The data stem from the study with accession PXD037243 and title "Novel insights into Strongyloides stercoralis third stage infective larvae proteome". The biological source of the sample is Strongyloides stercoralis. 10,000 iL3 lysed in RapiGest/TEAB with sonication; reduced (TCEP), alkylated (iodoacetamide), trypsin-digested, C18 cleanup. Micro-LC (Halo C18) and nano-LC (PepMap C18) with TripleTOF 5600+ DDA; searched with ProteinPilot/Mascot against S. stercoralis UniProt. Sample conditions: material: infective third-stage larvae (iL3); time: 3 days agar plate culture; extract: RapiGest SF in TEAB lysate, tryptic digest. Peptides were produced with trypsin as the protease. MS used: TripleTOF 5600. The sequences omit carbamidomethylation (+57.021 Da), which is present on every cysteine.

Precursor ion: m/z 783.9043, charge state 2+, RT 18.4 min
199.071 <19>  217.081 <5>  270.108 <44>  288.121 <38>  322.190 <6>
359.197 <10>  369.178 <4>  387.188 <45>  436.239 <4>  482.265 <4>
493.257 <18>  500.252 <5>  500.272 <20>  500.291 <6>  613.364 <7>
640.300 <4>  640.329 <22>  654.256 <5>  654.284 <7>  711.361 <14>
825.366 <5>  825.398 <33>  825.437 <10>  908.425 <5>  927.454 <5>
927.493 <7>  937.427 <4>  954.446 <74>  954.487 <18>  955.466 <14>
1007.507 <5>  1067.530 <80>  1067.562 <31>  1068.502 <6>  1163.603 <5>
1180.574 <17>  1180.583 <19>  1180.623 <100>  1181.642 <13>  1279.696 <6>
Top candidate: DTAVLIENAFGNFR
Conf.: 99%
Modifications: none
Chemical formula: C70H107N19O22
Theoretical neutral mass: 1565.7838 Da
Precursor error: +6.5 ppm
Matched intensity: 77%
Organism: Strongyloides stercoralis
Peaks accounted for:
| m/z | ion |
|---|---|
| 322.190 | y2 |
| 436.239 | y3 |
| 493.257 | y4 |
| 640.329 | y5 |
| 711.361 | y6 |
| 825.398 | y7 |
| 954.446 | y8 |
| 1067.530 | y9 |
| 1180.623 | y10 |
| 1279.696 | y11 |
| 217.081 | b2 |
| 288.121 | b3 |
| 387.188 | b4 |
| 500.272 | b5 |
| 613.364 | b6 |
| 927.493 | b9 |
| 937.427 | y8-NH3 |
| 1163.603 | y10-NH3 |
| 199.071 | b2-H2O |
| 270.108 | b3-H2O |
| 369.178 | b4-H2O |
| 482.265 | b5-H2O |
| 359.197 | a4 |